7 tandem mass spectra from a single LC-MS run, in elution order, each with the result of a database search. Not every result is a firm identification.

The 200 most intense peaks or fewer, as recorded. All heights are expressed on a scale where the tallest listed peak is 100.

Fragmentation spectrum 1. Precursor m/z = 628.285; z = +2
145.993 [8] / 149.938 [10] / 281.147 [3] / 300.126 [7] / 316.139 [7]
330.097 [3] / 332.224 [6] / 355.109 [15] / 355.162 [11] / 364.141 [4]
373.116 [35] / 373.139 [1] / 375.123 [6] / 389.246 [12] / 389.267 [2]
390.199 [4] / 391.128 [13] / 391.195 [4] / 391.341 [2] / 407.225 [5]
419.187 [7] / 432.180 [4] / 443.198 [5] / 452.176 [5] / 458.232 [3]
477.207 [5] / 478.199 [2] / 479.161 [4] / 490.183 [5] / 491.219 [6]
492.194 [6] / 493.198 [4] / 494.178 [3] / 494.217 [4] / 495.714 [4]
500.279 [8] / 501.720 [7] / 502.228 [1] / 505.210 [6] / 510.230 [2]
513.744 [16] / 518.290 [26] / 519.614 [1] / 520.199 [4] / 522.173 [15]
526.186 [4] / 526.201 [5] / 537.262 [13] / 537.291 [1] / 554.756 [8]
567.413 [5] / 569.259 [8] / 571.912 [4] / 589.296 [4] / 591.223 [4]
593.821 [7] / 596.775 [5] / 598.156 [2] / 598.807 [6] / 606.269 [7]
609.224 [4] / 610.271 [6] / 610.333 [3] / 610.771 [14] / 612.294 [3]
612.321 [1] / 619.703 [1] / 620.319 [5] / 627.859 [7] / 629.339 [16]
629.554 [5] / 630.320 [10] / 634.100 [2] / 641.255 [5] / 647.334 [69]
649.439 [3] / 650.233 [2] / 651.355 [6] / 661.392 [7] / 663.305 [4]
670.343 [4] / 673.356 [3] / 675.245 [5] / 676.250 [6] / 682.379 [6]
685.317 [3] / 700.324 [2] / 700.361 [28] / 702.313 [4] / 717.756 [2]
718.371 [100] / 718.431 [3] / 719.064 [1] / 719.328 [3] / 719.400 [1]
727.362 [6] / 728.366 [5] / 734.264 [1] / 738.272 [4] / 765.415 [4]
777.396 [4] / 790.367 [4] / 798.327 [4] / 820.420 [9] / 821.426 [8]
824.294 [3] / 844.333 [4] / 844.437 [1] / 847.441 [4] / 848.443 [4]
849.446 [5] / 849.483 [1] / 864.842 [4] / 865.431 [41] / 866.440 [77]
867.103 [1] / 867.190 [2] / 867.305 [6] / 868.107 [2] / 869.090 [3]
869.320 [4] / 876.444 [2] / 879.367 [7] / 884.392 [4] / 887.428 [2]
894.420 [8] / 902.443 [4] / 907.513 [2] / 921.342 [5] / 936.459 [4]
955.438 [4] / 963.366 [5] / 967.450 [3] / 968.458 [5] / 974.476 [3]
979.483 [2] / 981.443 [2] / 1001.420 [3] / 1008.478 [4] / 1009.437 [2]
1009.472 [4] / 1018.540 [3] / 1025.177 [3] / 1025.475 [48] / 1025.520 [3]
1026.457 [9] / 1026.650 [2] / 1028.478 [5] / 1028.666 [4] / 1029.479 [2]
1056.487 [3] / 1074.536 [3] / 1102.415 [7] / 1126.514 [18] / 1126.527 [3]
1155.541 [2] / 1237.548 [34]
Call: ETC(cam)FAEEGK(cam)K
Assignment confidence: 0.65
Other contenders: ETC(cam)FAEEGKK(cam) (confidence 0.05)
Too few site-determining ions to place the modification firmly.
Observed mass: 1254.555 Da
Identified fragments under the best match:
332.224,y(2)
389.246,y(3)
518.290,y(4)
647.334,y(5)
718.371,y(6)
865.431,y(7)
1025.475,y(8)
1126.514,y(9)
391.128,b(3)
609.224,b(5)
738.272,b(6)
867.305,b(7)
500.279,y(4)-H2O
630.320,y(5)-NH3
700.361,y(6)-H2O
847.441,y(7)-H2O
554.756,y(9)-H2O++
373.116,b(3)-H2O
591.223,b(5)-H2O

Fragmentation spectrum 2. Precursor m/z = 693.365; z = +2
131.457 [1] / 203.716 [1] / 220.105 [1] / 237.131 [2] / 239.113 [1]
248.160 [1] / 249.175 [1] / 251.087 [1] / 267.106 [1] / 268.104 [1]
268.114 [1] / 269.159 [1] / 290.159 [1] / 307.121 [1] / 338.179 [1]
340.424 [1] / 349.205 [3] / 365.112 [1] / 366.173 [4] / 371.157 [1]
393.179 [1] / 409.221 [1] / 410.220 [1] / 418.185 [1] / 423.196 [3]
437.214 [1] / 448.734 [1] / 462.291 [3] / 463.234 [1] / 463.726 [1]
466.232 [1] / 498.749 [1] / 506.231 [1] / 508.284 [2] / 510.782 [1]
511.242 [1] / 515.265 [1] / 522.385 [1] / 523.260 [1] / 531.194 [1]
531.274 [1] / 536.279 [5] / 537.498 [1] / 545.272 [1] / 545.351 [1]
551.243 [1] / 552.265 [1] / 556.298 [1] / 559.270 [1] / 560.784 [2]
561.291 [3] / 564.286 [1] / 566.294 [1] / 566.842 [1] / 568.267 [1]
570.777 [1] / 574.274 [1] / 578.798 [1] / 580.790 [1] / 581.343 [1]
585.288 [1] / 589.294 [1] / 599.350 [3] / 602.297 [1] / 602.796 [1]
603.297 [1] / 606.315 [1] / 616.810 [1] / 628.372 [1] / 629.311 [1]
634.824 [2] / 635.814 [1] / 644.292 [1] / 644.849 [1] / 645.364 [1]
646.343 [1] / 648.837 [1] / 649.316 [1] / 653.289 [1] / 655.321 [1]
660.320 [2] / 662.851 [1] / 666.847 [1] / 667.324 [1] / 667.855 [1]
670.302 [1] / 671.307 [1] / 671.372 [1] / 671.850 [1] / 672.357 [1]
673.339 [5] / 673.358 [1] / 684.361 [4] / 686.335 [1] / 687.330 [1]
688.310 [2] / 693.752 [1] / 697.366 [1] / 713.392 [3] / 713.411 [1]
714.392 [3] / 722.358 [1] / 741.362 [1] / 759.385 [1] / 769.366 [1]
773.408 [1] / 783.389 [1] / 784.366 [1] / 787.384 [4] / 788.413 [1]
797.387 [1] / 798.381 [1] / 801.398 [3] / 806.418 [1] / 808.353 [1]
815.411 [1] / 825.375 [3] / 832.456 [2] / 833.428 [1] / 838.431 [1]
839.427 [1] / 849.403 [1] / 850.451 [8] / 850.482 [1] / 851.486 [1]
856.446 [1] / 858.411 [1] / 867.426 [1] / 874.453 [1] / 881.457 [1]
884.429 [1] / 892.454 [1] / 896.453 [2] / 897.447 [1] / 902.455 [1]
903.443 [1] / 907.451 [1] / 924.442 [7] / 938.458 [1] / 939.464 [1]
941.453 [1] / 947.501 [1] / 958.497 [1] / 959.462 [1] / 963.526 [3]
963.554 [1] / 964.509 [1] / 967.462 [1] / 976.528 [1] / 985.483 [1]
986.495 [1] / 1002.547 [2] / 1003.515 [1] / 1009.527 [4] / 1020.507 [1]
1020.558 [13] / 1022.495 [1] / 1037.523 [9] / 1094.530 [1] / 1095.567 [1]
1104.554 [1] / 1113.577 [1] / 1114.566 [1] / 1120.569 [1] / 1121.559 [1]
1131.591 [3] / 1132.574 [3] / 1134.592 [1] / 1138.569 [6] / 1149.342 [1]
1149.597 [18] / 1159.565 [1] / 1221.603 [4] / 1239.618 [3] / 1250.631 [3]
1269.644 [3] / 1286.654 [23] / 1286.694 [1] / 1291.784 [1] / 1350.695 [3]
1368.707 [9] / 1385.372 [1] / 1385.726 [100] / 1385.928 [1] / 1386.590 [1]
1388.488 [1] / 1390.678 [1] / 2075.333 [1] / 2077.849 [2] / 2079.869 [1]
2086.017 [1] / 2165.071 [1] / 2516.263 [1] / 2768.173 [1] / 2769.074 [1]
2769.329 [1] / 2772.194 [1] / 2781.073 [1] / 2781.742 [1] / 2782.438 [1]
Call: VHEGLHNHLTTK
Assignment confidence: 0.99
Monoisotopic mass: 1384.7211 Da
Backbone bonds with an ion: 11 of 11
Observed mass: 1384.715 Da
Identified fragments:
248.160,y(2)
349.205,y(3)
462.291,y(4)
599.350,y(5)
713.392,y(6)
850.451,y(7)
963.526,y(8)
1020.558,y(9)
510.782,y(9)++
1149.597,y(10)
1286.654,y(11)
237.131,b(2)
366.173,b(3)
423.196,b(4)
536.279,b(5)
673.339,b(6)
787.384,b(7)
924.442,b(8)
1037.523,b(9)
1138.569,b(10)
1239.618,b(11)
581.343,y(5)-H2O
833.428,y(7)-NH3
1002.547,y(9)-H2O
1003.515,y(9)-NH3
1131.591,y(10)-H2O
1132.574,y(10)-NH3
566.294,y(10)-H2O++
1269.644,y(11)-NH3
634.824,y(11)-H2O++
655.321,b(6)-H2O
769.366,b(7)-H2O
1020.507,b(9)-NH3
1120.569,b(10)-H2O
1121.559,b(10)-NH3
560.784,b(10)-H2O++
1221.603,b(11)-H2O
338.179,a(3)
508.284,a(5)
759.385,a(7)
1009.527,a(9)
684.361,precursor-H2O++
1385.726,precursor
239.113,internal HE-CO
267.106,internal HE
437.214,internal HEGL

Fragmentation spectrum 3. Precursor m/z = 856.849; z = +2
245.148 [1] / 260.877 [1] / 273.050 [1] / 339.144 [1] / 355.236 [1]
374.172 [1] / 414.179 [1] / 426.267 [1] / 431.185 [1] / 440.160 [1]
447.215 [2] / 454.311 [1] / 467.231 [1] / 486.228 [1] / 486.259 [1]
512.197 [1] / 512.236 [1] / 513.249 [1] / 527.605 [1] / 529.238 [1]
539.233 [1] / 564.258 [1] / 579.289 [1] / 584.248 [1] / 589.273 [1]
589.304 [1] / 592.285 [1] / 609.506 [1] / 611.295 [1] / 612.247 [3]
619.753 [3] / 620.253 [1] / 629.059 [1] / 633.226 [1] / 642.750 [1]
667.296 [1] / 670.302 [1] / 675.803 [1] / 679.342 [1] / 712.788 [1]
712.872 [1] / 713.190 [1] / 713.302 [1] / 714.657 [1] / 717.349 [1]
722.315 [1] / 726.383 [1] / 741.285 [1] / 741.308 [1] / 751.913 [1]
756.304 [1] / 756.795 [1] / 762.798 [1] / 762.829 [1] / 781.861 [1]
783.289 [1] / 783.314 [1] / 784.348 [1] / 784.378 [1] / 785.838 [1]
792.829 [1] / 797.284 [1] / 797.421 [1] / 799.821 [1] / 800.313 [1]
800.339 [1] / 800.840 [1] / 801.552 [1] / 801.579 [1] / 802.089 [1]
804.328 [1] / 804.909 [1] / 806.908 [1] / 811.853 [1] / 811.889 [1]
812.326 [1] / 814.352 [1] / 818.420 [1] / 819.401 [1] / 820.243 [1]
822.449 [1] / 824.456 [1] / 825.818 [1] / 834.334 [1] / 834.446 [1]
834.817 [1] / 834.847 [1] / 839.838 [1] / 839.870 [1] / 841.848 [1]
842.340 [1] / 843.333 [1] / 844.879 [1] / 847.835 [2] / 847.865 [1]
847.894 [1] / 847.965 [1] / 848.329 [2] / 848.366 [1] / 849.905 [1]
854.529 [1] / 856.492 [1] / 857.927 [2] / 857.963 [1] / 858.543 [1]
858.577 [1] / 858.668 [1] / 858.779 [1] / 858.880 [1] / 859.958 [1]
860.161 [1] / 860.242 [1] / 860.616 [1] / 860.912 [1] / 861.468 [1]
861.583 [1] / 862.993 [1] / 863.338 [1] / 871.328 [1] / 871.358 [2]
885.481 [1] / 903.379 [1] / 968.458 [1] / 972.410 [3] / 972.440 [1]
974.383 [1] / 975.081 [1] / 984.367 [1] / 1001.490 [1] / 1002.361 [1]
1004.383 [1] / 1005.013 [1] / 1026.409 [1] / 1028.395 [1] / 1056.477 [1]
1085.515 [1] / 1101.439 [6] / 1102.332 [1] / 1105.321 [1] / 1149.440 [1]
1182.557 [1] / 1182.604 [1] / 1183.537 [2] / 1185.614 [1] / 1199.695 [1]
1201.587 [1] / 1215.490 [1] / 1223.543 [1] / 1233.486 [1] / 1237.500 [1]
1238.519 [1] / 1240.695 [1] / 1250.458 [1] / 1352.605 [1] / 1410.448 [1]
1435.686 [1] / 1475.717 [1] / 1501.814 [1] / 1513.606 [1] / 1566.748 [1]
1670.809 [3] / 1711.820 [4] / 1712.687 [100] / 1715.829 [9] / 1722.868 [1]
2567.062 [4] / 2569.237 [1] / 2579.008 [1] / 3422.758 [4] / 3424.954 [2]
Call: none found
Observed mass: 1711.683 Da

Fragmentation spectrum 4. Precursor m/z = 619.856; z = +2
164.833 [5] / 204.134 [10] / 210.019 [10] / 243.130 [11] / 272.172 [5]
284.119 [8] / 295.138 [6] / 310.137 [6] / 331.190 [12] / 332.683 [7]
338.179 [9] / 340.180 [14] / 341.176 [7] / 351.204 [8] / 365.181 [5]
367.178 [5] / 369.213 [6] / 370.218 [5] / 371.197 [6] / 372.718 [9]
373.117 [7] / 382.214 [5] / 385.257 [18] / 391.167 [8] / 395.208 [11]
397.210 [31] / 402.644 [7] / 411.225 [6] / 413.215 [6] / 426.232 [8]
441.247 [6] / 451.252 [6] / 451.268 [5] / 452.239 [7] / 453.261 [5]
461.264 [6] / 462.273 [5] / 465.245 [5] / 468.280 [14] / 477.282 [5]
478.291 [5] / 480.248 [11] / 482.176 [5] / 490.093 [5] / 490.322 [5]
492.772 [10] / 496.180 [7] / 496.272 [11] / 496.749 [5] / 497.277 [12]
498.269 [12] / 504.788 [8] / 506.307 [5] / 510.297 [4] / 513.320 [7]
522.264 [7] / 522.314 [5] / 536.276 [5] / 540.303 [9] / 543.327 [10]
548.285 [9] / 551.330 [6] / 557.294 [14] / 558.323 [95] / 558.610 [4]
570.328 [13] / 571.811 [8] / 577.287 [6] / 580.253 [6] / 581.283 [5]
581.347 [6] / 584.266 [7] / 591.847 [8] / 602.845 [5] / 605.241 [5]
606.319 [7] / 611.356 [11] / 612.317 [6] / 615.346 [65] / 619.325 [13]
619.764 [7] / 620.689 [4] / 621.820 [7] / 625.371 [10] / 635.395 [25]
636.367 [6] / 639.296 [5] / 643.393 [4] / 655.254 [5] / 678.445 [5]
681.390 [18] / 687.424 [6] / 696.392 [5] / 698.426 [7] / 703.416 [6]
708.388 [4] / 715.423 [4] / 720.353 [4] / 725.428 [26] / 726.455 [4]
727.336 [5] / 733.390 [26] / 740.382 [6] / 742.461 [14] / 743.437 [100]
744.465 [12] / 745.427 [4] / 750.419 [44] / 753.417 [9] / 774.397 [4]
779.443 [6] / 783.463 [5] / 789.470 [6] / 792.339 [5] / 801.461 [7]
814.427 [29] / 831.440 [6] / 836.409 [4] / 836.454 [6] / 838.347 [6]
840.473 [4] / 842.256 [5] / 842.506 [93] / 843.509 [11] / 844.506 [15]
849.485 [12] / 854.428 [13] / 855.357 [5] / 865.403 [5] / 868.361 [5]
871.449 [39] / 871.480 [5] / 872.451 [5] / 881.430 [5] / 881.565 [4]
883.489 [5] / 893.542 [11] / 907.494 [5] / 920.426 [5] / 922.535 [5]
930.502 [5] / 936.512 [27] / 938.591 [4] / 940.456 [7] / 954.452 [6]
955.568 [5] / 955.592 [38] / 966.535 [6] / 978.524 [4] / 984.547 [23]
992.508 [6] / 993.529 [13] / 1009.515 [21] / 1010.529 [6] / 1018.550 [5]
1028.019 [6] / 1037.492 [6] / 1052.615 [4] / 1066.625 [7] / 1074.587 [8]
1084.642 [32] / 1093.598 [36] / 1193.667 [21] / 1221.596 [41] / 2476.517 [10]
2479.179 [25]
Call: GPELVK(cam)PGASVK
Assignment confidence: 0.75
Observed mass: 1237.697 Da
Identified fragments:
461.264,y(5)
558.323,y(6)
743.437,y(7)
842.506,y(8)
955.592,y(9)
478.291,y(9)++
1084.642,y(10)
284.119,b(3)
397.210,b(4)
496.272,b(5)
681.390,b(6)
993.529,b(10)
497.277,b(10)++
540.303,y(6)-H2O
725.428,y(7)-H2O
1066.625,y(10)-H2O
332.683,b(6)-NH3++
1074.587,b(11)-H2O
369.213,a(4)
468.280,a(5)
611.356,precursor-NH3++
843.509,y(8) isotope

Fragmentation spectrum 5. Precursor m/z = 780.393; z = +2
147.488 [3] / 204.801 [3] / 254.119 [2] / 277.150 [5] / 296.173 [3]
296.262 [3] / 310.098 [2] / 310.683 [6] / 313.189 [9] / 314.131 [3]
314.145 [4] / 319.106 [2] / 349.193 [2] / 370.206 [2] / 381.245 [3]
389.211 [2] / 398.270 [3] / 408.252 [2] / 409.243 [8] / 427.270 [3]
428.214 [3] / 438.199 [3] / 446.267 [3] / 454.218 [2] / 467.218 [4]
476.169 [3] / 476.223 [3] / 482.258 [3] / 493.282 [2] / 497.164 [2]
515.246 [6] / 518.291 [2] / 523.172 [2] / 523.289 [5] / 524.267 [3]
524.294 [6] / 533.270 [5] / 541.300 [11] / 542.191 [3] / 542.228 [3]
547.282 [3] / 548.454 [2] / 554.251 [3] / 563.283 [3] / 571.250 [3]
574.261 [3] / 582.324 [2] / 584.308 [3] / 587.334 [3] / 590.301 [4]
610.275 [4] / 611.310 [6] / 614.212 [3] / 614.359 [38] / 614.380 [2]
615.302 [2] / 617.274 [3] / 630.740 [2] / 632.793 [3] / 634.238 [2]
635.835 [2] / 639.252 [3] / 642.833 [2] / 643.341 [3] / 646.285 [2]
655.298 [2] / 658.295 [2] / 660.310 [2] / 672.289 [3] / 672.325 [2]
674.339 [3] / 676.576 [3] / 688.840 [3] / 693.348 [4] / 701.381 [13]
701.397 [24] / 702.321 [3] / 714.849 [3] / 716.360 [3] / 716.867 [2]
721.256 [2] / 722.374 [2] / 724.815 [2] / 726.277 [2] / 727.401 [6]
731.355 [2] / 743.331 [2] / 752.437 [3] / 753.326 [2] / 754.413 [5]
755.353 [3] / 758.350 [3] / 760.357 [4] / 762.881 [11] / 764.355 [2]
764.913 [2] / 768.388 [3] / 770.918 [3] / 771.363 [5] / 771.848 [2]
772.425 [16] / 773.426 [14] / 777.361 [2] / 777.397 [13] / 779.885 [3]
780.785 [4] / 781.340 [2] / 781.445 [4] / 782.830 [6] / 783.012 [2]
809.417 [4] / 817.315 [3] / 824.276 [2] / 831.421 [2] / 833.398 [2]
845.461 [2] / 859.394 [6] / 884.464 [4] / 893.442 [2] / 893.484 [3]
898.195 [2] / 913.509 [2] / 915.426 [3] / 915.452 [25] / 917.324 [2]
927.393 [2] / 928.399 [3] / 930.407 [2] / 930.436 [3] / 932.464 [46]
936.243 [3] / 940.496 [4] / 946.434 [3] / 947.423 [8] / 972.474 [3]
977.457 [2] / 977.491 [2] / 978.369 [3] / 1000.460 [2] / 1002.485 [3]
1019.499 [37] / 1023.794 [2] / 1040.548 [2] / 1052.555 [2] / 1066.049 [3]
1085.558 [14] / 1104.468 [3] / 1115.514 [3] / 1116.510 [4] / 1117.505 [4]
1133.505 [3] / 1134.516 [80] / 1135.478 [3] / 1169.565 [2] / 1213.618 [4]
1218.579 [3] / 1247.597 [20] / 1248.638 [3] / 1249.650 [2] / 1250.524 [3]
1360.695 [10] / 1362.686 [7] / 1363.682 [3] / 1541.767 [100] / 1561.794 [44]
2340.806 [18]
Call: QALIDSC(cam)ASPASLAR
Assignment confidence: 0.99
Monoisotopic mass: 1558.7773 Da
Backbone bonds with an ion: 10 of 14
Observed mass: 1558.771 Da
Identified fragments:
446.267,y(4)
614.359,y(6)
701.397,y(7)
772.425,y(8)
932.464,y(9)
1019.499,y(10)
1134.516,y(11)
1247.597,y(12)
1360.695,y(13)
716.360,y(14)++
313.189,b(3)
541.300,b(5)
859.394,b(8)
946.434,b(9)
754.413,y(8)-H2O
915.426,y(9)-NH3
1002.485,y(10)-NH3
1116.510,y(11)-H2O
1117.505,y(11)-NH3
615.302,y(12)-H2O++
672.325,y(13)-NH3++
408.252,b(4)-H2O
409.243,b(4)-NH3
523.289,b(5)-H2O
524.267,b(5)-NH3
611.310,b(6)-NH3
319.106,internal SC(cam)A
716.867,y(14)++ isotope
773.426,y(8) isotope

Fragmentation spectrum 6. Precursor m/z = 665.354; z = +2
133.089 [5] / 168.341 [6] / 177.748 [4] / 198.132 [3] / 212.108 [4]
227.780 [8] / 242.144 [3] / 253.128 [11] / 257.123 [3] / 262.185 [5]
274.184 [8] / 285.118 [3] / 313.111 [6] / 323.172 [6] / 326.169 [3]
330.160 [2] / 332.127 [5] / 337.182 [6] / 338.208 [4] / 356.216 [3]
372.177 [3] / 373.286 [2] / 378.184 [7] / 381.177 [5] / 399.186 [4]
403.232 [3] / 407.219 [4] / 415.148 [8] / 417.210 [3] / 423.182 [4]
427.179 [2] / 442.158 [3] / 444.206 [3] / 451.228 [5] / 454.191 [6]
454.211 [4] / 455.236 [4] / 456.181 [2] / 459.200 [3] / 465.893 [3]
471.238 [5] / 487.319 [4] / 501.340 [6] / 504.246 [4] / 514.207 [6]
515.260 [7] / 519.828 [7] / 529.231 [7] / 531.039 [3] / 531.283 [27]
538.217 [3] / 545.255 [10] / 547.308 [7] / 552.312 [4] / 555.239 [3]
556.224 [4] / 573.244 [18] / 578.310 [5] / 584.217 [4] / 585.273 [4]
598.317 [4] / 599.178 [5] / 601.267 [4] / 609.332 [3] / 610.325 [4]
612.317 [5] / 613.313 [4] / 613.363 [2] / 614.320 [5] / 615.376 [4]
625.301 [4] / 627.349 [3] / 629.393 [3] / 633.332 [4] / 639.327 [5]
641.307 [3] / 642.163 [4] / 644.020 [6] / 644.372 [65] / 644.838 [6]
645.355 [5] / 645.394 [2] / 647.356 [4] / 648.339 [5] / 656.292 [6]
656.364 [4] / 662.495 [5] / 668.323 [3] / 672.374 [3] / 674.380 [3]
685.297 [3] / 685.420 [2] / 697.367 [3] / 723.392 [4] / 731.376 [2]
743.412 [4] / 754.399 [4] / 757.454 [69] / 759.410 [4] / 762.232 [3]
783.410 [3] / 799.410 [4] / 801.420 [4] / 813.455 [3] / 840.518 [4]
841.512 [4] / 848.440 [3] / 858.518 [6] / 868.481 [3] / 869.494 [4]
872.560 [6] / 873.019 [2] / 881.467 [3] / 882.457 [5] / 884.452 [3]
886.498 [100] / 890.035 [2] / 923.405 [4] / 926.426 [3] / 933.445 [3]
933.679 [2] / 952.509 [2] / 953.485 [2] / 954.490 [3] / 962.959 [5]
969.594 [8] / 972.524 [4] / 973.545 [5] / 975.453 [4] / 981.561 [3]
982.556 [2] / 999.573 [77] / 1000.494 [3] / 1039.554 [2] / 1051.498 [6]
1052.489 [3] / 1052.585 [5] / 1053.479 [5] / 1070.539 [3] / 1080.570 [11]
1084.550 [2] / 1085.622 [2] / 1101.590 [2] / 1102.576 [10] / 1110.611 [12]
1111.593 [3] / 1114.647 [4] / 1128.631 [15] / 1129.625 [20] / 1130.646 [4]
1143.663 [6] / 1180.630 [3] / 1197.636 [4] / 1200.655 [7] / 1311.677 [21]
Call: (cam)-GSELELLQEVR
Assignment confidence: 0.65
Observed mass: 1328.693 Da
Identified fragments:
274.184,y(2)
403.232,y(3)
531.283,y(4)
644.372,y(5)
757.454,y(6)
886.498,y(7)
999.573,y(8)
1128.631,y(9)
444.206,b(4)
573.244,b(5)
799.410,b(7)
627.349,y(5)-NH3
868.481,y(7)-H2O
981.561,y(8)-H2O
1110.611,y(9)-H2O
1111.593,y(9)-NH3
1197.636,y(10)-H2O
313.111,b(3)-H2O
555.239,b(5)-H2O
668.323,b(6)-H2O
545.255,a(5)
356.216,internal LEL
982.556,y(8)-H2O isotope
1129.625,y(9) isotope

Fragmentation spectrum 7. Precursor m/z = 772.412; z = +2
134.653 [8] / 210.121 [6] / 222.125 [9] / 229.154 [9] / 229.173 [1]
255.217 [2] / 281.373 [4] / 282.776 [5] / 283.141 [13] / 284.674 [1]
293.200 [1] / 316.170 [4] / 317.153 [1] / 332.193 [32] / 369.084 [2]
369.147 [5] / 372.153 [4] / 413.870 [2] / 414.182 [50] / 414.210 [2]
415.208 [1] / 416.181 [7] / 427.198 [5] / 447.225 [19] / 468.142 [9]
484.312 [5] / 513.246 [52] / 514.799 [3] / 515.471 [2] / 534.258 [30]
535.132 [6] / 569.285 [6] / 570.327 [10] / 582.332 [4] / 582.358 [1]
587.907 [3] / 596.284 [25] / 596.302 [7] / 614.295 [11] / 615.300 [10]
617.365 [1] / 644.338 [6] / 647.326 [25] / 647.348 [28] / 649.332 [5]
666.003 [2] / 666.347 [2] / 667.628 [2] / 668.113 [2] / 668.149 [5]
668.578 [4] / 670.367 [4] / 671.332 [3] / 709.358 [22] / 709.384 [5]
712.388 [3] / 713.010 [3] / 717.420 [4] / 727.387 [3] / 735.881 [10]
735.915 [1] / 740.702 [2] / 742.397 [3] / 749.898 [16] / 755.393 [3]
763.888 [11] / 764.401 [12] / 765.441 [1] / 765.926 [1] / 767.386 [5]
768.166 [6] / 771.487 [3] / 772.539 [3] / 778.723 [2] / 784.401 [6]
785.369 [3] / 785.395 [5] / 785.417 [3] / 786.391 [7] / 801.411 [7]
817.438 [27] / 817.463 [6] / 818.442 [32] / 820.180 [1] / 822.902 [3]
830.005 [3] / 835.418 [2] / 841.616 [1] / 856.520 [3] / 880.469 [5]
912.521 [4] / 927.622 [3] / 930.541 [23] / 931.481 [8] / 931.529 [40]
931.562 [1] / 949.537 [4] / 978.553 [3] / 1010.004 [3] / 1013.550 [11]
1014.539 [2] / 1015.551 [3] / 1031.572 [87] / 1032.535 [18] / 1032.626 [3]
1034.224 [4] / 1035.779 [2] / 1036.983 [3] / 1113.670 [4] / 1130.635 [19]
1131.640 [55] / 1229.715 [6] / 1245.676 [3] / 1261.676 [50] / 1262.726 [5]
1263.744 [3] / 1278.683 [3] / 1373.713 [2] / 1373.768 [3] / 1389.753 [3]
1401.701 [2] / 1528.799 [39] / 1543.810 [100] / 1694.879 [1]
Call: unidentified
Observed mass: 1542.809 Da

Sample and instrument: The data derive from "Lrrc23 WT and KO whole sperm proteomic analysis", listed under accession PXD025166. The sample was sourced from Mus musculus. The study asks how loss of LRRC23, a protein needed to stabilise the sperm axoneme, changes the sperm proteome. Whole sperm from Lrrc23 wild-type and knockout mice were compared by label-free proteomics, one run per genotype. Sample conditions: material: sperm; genotype: Lrrc23 knockout; extract: urea lysate, trypsin digest. Enzyme used for proteolysis: trypsin. Recorded on timsTOF Pro.